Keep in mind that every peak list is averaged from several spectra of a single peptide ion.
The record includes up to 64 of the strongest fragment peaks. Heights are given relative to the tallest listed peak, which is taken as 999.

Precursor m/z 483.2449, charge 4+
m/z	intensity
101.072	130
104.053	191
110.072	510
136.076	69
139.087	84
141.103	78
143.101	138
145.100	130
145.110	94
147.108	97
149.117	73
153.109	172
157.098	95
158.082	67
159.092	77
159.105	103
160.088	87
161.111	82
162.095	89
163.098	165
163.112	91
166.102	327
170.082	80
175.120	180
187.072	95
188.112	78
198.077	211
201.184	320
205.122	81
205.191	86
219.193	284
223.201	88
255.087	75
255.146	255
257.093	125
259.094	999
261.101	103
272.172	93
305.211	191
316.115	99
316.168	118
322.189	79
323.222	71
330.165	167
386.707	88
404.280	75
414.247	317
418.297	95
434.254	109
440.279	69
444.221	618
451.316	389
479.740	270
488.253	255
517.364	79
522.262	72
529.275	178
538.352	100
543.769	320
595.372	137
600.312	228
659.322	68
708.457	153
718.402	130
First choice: [iTRAQ8plex]-GC[Carbamidomethyl]HLDAQMIADAAPR
Match confidence: secure
Chemical formula: C73[13C]7H132N25[15N]O25S2
Theoretical neutral mass: 1928.9504 Da
From protein: Hydrogenase maturation factor HypB (hypB, P0AAN3)
Order not shown by the fragments: G1-C2, M8-I9
Peak annotations: {"b5 2+": 444.22, "imm H": 110.07, "b7 2+": 543.77, "y4": 414.25, "b6 2+": 479.74, "y2-NH3": 255.15, "y6": 600.31, "cleaved tag": 305.21, "imm M": 104.05, "y1": 175.12, "y5": 529.28, "b3 2+": 330.17, "imm Q": 101.07, "int MIA": 316.17, "y2": 272.17, "b4 2+": 386.71, "b2": 522.26, "b3": 659.32}

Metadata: The sample was prepared from Escherichia coli. The peptide ions were fragmented by HCD.